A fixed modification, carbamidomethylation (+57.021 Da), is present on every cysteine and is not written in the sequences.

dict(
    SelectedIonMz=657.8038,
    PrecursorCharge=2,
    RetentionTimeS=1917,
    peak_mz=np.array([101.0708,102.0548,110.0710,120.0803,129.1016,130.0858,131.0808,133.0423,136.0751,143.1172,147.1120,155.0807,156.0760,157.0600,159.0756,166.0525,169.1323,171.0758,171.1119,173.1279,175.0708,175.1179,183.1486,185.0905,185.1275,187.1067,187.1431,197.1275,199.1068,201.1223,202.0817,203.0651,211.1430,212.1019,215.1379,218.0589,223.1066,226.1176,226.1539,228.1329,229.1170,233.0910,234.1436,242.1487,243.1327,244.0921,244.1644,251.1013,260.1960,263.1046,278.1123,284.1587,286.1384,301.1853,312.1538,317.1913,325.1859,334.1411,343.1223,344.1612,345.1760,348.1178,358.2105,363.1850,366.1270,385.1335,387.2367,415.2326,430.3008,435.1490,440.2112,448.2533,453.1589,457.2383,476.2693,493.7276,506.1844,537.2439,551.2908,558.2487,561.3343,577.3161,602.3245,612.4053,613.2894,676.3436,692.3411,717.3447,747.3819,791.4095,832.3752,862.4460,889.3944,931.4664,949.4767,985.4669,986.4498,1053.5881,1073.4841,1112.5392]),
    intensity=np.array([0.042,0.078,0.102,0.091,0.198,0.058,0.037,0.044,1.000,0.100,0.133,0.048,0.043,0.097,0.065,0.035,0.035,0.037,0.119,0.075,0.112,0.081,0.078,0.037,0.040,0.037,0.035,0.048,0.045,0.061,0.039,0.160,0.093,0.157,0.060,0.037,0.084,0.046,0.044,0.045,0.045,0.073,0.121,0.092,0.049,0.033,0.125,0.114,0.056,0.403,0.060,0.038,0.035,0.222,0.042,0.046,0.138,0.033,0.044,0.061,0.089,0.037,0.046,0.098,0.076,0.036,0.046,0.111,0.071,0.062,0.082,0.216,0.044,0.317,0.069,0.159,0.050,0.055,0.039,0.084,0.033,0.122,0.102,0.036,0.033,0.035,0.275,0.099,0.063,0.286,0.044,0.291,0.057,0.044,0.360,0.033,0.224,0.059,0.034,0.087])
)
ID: SDYSAVDTIESK - very strong, 99%
Modifications: none | Formula: C55H87N13O24 | Protein match: Protein PRRC2C-like (LOC116297697, A0A6P8IAU6) | Protein positions: 1434-1445 | Measured neutral mass: 1313.593 Da | Residues the ladder does not order: S1-D2
Annotated peaks:
  102.0548 imm. E
  129.1016 y1-H2O
  130.0858 y1-NH3
  136.0751 imm. Y
  147.1120 y1
  175.0708 a2
  203.0651 b2
  234.1436 y2
  286.1384 int AVD
  345.1760 y3-H2O
  348.1178 b3-H2O
  363.1850 y3
  366.1270 b3
  435.1490 b4-H2O
  453.1589 b4
  476.2693 y4
  506.1844 b5-H2O
  577.3161 y5
  692.3411 y6
  791.4095 y7
  862.4460 y8
  931.4664 y9-H2O
  949.4767 y9
  1112.5392 y10

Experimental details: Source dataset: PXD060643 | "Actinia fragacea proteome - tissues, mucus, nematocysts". Sampled organism(s): Actinia fragacea. Protease: trypsin. Data acquired on Q Exactive HF.